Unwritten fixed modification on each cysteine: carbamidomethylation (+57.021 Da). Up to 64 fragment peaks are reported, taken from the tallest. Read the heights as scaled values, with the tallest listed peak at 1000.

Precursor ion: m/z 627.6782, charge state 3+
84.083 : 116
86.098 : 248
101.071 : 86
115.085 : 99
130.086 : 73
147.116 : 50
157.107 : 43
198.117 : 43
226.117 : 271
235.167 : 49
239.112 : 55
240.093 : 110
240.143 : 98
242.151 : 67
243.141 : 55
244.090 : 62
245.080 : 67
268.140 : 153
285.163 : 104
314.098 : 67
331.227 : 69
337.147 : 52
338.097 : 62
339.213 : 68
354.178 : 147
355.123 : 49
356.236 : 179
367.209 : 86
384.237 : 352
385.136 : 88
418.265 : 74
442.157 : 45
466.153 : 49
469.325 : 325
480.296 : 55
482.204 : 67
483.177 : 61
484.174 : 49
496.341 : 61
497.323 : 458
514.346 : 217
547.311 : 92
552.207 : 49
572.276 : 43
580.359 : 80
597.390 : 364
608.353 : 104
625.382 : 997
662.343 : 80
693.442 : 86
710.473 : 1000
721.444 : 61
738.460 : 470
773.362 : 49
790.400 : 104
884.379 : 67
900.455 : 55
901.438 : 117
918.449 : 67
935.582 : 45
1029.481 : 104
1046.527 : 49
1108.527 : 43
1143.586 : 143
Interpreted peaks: y1 +K (147.116), y3 +AL (331.227), y4 +S (418.265), y5 +E (547.311), y6 +D (662.343), y7 +Q (790.400), y8 +Q (918.449), y9 +Q (1046.527), y10 +P (1143.586), y10^2+ (572.276), b2 +RQ (285.163), b3 +V (384.237), b4 +I (497.323), b5 +Q (625.382), b6 +L (738.460), y1-17 (130.086), y7-17 (773.362), y8-18 (900.455), y8-17 (901.438), y9-17 (1029.481), b2-17 (268.140), b3-17 (367.209), b4-17 (480.296), b5-17 (608.353), b6-17 (721.444), a3 (356.236), a4 (469.325), a5 (597.390), a6 (710.473), PQ internal (226.117), IQ internal (242.151), QD internal (244.090), DE internal (245.080), PQQ internal (354.178), imm K-17 (84.083), imm L/I (86.098), imm Q (101.071)
Putative peptide: RQVIQLPQQQDESALK (99%)
Mods: none
Formula: C80H137N25O27
Precursor error: +0.6 ppm
Matched intensity: 79%
Backbone bonds with an ion: 13 of 15
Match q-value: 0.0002
Precursor neutral mass: 1880.013 Da

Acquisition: Digested with trypsin.